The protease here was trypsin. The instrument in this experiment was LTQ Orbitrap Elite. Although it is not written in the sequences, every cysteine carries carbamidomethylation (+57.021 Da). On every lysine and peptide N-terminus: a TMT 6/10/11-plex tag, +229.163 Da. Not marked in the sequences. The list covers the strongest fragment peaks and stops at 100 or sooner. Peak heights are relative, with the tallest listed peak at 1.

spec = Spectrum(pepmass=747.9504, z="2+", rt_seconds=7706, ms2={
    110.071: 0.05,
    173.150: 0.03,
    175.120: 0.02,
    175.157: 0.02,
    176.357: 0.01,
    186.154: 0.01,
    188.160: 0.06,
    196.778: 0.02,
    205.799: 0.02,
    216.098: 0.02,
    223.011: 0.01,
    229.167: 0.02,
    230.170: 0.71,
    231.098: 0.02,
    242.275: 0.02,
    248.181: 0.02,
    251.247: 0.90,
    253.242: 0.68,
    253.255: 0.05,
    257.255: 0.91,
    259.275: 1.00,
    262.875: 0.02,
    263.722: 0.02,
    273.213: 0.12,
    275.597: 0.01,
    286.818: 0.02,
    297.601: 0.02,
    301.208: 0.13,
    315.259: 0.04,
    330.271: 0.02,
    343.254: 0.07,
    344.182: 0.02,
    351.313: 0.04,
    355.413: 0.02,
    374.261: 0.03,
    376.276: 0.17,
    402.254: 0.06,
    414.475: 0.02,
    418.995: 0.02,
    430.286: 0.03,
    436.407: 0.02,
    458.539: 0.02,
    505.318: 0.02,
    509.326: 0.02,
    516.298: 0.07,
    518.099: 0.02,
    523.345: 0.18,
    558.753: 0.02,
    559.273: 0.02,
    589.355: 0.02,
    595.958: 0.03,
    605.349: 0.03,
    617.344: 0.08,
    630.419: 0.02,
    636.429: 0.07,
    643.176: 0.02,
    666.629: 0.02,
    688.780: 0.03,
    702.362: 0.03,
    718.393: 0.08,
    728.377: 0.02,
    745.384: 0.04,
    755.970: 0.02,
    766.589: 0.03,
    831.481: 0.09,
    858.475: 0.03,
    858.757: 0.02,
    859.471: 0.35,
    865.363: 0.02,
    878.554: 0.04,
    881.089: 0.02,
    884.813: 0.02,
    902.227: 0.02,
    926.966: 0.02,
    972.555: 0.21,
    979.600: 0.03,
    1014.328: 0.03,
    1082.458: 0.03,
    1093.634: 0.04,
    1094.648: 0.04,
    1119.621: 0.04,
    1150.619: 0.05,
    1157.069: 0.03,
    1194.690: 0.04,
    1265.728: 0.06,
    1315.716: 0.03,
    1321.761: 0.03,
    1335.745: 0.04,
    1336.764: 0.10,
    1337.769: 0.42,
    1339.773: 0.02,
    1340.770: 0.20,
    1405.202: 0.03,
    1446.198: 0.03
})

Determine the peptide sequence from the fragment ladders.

Precursor (2+) at m/z 747.9504: neutral mass 1493.886 Da.

From the C-terminus, the y series, with water plus one proton (19.018) as its origin:
y1 376.276: +357.258 = K(+229.16)
y2 523.345: +147.069 = F
y3 636.429: +113.084 = L/I
y5 878.554: +242.125 = a mass that would fit E + L/I
y6 979.600: +101.046 = T
y7 1093.634: +114.034 = N
y8 1194.690: +101.056 = T
Interval from the last y ion to the full peptide (MH+): 300.20 = A with the terminal +229.16

b series | from N-terminus | start H+ (1.007):
b1 301.208: +300.201 = A with the terminal +229.16
b2 402.254: +101.046 = T
b3 516.298: +114.044 = N
b4 617.344: +101.046 = T
b6 859.471: +242.127 = a mass that would fit E + L/I
b7 972.555: +113.084 = L/I
b8 1119.621: +147.066 = F
From the end of the b ladder to the whole peptide (MH+, less water): 357.26 = K(+229.16)

So far the sequence reads ATNT[gap 242.127]LFK, with masses in place of the unread parts. Leu and Ile weigh the same, so both are written L.

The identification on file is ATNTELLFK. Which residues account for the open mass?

Gap 242.127 -> EL (242.127)
Its calculated mass is 1493.886 Da, and the precursor gives 1493.886.

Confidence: 99%
Annotated peaks: 230.170 is tag ion, 273.213 is a1, 301.208 is b1, 374.261 is a2, 376.276 is y1, 402.254 is b2, 516.298 is b3, 523.345 is y2, 617.344 is b4, 636.429 is y3, 728.377 is b5-18, 831.481 is a6, 859.471 is b6, 878.554 is y5, 972.555 is b7, 979.600 is y6, 1093.634 is y7, 1119.621 is b8, 1194.690 is y8